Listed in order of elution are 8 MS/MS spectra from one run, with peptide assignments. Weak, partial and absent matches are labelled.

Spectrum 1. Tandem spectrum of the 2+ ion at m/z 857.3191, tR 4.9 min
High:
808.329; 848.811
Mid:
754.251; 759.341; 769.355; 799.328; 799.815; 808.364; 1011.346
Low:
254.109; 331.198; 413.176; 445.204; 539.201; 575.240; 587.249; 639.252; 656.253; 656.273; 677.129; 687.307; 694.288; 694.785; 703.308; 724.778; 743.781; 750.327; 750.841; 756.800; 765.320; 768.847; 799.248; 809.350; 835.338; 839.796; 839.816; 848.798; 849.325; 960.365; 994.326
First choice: NDKSEEEQS(+79.97)SSS(+79.97)VK 0.25; NDKSEEEQSSS(+79.97)S(+79.97)VK 0.15; NDKSEEEQS(+79.97)SS(+79.97)SVK 0.15; NDKSEEEQSS(+79.97)SS(+79.97)VK 0.10
Marked peaks for the first candidate:
413.176 → y_3 +S(+79.97)VK
587.249 → y_5 +SS
754.251 → y_6 +S(+79.97)
1011.346 → y_8 +EQ
445.204 → b_4
656.273 → y_6-H3PO4
994.326 → y_8-NH3
808.329 → precursor-H3PO4 2+
848.798 → precursor-NH3 2+

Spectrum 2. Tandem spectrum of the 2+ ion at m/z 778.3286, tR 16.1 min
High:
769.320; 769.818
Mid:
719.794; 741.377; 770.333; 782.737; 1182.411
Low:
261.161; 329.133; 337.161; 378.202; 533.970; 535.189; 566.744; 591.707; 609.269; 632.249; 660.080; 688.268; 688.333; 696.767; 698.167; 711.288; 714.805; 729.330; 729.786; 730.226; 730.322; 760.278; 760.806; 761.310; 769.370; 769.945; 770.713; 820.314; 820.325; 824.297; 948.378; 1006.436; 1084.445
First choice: EEVNHY(+79.97)SNEINK 0.75; EEVNHYS(+79.97)NEINK 0.15
Protein: DNA-directed RNA polymerase I subunit RPA1 (POLR1A, O95602)
Location: 867-878
Species: Homo sapiens
Marked peaks for the first candidate:
1084.445 → y_8
609.269 → b_5
1182.411 → b_9
591.707 → b_9 2+
696.767 → b_11-NH3 2+
729.330 → precursor-H3PO4 2+
769.320 → precursor-H2O 2+
769.818 → precursor-NH3 2+

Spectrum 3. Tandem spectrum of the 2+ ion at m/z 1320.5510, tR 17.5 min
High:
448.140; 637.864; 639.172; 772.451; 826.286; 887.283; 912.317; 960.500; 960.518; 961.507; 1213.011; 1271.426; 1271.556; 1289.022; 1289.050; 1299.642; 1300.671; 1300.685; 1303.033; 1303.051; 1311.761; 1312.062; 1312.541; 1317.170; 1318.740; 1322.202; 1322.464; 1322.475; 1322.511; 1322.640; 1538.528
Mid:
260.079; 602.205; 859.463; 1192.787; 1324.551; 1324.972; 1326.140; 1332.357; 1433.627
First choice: M(+15.99)AEESSSSSSSSS(+79.97)PTAATSQQQQLK 0.25; M(+15.99)AEESSSSSSS(+79.97)SSPTAATSQQQQLK 0.05; M(+15.99)AEESSSSSSSS(+79.97)SPTAATSQQQQLK 0.05; M(+15.99)AEESSSSSS(+79.97)SSSPTAATSQQQQLK 0.05
Marked peaks for the first candidate:
859.463 → y_7
960.518 → y_8 +T
1300.685 → y_12
912.317 → b_9
1538.528 → b_15
1271.556 → precursor-H3PO4 2+
1312.062 → precursor-NH3 2+

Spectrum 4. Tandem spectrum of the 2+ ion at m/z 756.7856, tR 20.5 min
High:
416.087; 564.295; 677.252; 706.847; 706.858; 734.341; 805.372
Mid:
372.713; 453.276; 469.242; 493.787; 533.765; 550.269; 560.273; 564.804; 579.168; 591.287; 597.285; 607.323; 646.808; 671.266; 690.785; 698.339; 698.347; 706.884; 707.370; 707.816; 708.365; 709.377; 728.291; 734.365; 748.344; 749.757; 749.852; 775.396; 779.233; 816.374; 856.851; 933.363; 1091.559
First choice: GDY(+79.97)YEAHQMYR 0.90
Calculated monoisotopic mass: 1511.5541 Da
Cleavages seen: 4 of 10
Protein: Golgi to ER traffic protein 4 homolog (GET4, Q7L5D6)
Location: 37-47
Species: Homo sapiens
Marked peaks:
597.285 → y_4
734.341 → y_5 +H
805.372 → y_6 +A
416.087 → b_3 +GDY(+79.97)
779.233 → b_6 +YEA

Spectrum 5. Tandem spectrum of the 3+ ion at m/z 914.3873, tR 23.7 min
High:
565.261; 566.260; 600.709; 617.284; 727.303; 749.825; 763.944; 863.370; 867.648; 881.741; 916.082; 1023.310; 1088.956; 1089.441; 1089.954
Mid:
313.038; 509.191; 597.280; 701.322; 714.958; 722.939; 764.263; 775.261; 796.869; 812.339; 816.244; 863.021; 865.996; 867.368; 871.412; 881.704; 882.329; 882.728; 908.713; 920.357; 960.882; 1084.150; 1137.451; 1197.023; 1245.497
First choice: GPPPTDPY(+79.97)GRPPPYDRGDY(+79.97)GPPGR 0.30; GPPPTDPY(+79.97)GRPPPY(+79.97)DRGDYGPPGR 0.20; GPPPTDPYGRPPPY(+79.97)DRGDY(+79.97)GPPGR 0.05
Marked peaks for the first candidate:
812.339 → y_14 2+
1088.956 → y_18 2+
1245.497 → y_21 2+ +PTD
565.261 → b_6
1137.451 → y_19-H2O 2+
881.741 → precursor-H3PO4 3+
908.713 → precursor-NH3 3+

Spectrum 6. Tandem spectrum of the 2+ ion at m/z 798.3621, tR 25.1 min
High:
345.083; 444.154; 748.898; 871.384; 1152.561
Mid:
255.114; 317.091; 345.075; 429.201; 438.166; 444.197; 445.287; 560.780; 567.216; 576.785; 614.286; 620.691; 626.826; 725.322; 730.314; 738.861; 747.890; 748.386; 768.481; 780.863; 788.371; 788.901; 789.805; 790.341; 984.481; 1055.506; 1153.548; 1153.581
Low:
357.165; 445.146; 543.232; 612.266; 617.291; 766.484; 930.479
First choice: TY(+79.97)VPALEQSADGHK 0.90
Calculated monoisotopic mass: 1594.7029 Da
Cleavages seen: 6 of 13
Protein: RNA-binding protein 10 (RBM10, P98175)
Location: 614-627
Species: Homo sapiens
Marked peaks:
614.286 → y_6
871.384 → y_8 +EQ
984.481 → y_9 +L
1055.506 → y_10 +A
1152.561 → y_11 +P
576.785 → y_11 2+
345.083 → b_2 +TY(+79.97)
444.154 → b_3 +V
725.322 → b_6 +PAL
317.091 → a_2

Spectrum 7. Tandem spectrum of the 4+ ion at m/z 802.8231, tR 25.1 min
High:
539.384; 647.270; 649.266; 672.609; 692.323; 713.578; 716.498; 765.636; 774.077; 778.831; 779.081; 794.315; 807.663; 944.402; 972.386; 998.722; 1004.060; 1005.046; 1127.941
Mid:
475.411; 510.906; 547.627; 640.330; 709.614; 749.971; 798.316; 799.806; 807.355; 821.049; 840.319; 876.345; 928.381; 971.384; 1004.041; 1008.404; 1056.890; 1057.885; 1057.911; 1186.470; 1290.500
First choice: VVDYSQFQES(+79.97)DDADEDY(+79.97)GRDSGPPTKK 0.20; VVDYSQFQESDDADEDY(+79.97)GRDS(+79.97)GPPTKK 0.10; VVDYSQFQES(+79.97)DDADEDYGRDS(+79.97)GPPTKK 0.05; VVDY(+79.97)SQFQESDDADEDY(+79.97)GRDSGPPTKK 0.05
Marked peaks for the first candidate:
649.266 → y_17 3+
1056.890 → y_18 2+ +S(+79.97)
1004.041 → y_25 3+
692.323 → b_6
798.316 → precursor-H2O 4+

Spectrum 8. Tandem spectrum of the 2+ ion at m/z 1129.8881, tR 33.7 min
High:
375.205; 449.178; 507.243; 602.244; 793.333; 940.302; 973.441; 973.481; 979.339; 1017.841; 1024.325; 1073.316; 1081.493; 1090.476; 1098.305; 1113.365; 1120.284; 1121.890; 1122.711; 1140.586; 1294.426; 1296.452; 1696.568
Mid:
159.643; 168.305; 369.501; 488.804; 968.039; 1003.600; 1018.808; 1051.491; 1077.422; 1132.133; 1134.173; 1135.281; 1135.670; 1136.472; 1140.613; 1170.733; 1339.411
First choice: WDFDTQEEY(+79.97)S(+79.97)EYMNNK 0.45; WDFDTQEEYS(+79.97)EY(+79.97)MNNK 0.25; WDFDTQEEY(+79.97)SEY(+79.97)MNNK 0.10; WDFDT(+79.97)QEEYS(+79.97)EYMNNK 0.05
Protein: Protein Red (IK, Q13123)
Location: 481-496
Species: Homo sapiens
Marked peaks for the first candidate:
375.205 → y_3 +NNK
979.339 → y_14 2+
449.178 → b_3 +WDF
1294.426 → b_9

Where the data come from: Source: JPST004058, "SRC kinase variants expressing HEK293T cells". This one is from Homo sapiens. Sample details: strain: HEK293T; material: cell lysate; extract: TiO2 phosphopeptide enrichment. Proteolysis: trypsin.